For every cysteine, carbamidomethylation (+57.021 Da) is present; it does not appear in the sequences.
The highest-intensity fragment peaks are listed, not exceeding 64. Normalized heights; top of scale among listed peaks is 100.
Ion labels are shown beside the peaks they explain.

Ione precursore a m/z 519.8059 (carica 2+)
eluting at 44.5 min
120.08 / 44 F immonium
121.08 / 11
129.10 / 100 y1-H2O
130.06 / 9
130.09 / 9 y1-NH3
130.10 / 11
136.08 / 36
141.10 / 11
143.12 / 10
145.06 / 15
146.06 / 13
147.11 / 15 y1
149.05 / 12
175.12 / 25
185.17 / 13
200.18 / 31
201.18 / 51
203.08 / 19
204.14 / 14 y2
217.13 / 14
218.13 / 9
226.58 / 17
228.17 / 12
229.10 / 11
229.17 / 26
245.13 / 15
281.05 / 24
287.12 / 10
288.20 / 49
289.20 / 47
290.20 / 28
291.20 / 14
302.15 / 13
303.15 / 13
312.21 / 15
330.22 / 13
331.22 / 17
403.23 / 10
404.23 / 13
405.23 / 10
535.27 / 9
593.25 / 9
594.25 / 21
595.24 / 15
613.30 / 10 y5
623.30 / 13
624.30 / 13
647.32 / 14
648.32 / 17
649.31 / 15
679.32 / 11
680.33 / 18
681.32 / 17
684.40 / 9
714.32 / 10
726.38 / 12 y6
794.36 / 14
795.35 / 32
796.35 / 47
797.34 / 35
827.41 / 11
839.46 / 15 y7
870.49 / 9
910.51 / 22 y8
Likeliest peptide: KAILDFFGK, probability 0.90
Precursor mass error: +6.0 ppm | Explained intensity: 20% | Bonds covered: 6 of 8 | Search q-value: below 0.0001

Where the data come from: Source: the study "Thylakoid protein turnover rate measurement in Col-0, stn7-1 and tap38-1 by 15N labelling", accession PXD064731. The sample under study is from Arabidopsis thaliana. Recorded for this sample: strain: Col-0; genotype: wild type; treatment: 15N metabolic labelling. The protease here was trypsin. Which instrument and fragmentation? Orbitrap Exploris 240 and HCD.